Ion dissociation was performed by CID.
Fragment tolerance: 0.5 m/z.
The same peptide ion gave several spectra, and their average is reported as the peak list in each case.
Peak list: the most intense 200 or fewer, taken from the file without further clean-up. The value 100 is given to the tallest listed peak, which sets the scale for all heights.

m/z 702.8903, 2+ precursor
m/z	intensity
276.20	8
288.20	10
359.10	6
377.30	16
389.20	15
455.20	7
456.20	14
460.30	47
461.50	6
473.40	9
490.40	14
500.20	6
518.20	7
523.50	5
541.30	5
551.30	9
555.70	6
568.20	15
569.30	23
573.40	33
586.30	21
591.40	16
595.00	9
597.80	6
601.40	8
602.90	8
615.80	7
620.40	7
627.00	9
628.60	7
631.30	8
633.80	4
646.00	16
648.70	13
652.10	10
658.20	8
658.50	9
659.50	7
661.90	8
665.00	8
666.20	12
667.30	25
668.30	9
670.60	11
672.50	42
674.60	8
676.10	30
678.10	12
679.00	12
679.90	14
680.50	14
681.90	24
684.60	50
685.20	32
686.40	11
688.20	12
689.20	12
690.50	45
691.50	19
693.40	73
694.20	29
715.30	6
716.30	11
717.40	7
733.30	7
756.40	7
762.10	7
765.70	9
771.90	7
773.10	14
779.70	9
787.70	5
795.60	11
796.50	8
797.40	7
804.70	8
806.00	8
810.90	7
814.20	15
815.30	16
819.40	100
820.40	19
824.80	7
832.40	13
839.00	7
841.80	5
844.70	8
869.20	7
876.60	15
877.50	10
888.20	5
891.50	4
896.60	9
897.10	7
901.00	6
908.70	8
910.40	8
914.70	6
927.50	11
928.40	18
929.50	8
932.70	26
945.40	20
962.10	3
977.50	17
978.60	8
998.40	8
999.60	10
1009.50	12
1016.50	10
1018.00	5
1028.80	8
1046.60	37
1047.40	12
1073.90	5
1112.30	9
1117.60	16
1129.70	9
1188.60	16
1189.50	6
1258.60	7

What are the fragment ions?
y2 = 276.20, b3 = 288.20, b4 = 359.10, y3 = 389.20, b5-H2O = 455.20, b5-NH3 = 456.20, y4 = 460.30, b6-H2O = 568.20, b6-NH3 = 569.30, y5 = 573.40, b6 = 586.30, y11^2+ = 595.00, y6 = 672.50, precursor-H2O^2+ = 693.40, b7-H2O = 715.30, b7-NH3 = 716.30, b7 = 733.30, y7 = 819.40, y7 isotope = 820.40, b8 = 832.40, b9-H2O = 927.50, y8 = 932.70, b10 = 1016.50, y9 = 1046.60, y9 isotope = 1047.40, y10 = 1117.60, b11 = 1129.70, y11 = 1188.60, y11 isotope = 1189.50, b12 = 1258.60

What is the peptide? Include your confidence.
TDAANLFVLALEK
P(correct): 99%

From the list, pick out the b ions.
b3, b4, b6, b7, b8, b10, b11 and b12.